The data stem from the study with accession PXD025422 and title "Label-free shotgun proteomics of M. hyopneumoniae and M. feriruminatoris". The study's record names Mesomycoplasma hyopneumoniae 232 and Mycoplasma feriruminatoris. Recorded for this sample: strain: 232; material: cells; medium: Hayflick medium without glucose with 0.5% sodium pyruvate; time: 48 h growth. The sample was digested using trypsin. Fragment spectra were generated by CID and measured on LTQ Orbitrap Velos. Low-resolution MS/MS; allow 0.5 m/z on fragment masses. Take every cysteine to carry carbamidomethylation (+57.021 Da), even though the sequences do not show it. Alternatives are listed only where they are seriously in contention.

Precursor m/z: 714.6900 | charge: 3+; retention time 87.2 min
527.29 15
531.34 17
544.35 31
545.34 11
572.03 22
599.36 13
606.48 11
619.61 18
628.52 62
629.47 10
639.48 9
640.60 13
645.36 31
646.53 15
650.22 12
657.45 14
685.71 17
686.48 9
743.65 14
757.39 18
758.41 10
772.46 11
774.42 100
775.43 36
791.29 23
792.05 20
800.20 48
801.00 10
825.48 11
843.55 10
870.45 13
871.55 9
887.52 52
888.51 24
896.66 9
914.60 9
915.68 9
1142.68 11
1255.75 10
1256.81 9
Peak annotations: 527.29 b5-17, 531.34 y4, 544.35 b5, 545.34 b5 13C, 572.03 b11^2+, 619.61 b12-18^2+, 628.52 b12^2+, 639.48 b6-18, 645.36 y5, 646.53 y5 13C, 657.45 b6, 743.65 y13^2+, 757.39 y6-17, 758.41 y6-17 13C, 772.46 b7, 774.42 y6, 775.43 y6 13C, 800.20 y14^2+, 825.48 b8-18, 843.55 b8, 870.45 y7-17, 871.55 y7-17 13C, 887.52 y7, 888.51 y7 13C, 914.60 b9, 1142.68 b11, 1255.75 b12, 1256.81 b12 13C
Suggested sequence: STQNILDAANNLIENNQNR
P(correct): 0.99
Other candidates: n/a
Mass error: +1.0 ppm; Intensity explained: 81%; Backbone bonds with an ion: 10 of 18; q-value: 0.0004; Protein match: DNA 3'-5' helicase (pcrA, Q600N7); Protein's organism: Mesomycoplasma hyopneumoniae